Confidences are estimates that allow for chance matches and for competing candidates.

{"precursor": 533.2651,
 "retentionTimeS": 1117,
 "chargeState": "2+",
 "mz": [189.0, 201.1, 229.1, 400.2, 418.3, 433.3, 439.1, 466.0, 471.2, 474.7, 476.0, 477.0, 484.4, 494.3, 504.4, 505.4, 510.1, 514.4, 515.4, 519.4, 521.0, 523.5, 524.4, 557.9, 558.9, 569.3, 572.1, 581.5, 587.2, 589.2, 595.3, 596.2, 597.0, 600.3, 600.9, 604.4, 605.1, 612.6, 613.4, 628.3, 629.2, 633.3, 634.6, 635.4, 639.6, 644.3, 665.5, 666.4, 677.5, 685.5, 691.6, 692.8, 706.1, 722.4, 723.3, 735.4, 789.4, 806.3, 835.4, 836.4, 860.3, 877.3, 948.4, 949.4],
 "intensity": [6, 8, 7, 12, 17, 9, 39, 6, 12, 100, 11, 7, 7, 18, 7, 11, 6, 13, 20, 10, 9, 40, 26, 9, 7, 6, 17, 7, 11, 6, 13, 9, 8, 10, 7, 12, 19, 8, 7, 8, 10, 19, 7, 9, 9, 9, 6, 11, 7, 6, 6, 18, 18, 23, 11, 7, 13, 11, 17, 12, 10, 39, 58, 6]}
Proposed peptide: NEGVATYAAAV, 0.99
Chemical formula: C46H72N12O17
Mass error: +1.7 ppm
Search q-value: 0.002
Protein match: Catenin beta-1 (CTNNB1, P35222)
Protein positions: 648-658
Taxon: Homo sapiens
Order not fixed by the main ion series: N1-V4
Peak annotations:
189.0	y2
494.3	y5
595.3	y6
666.4	y7
400.2	b4
471.2	b5
572.1	b6
735.4	b7
806.3	b8
877.3	b9
948.4	b10
789.4	b8-17
860.3	b9-17
949.4	b10 M+1

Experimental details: Sample organism: Homo sapiens. Conditions of this sample: strain: HEK293T; material: cells, streptavidin pull-down of biotinylated proteins; genotype: BioID-CTNNB1 fusion, transient; treatment: biotin; dose: 50 µM biotin; time: 18 h biotin labelling; medium: DMEM with 10% fetal bovine serum. The digestion used trypsin. Fragment spectra were generated by CID and measured on LTQ Orbitrap Velos. Expect fragment mass errors of up to 0.5 m/z.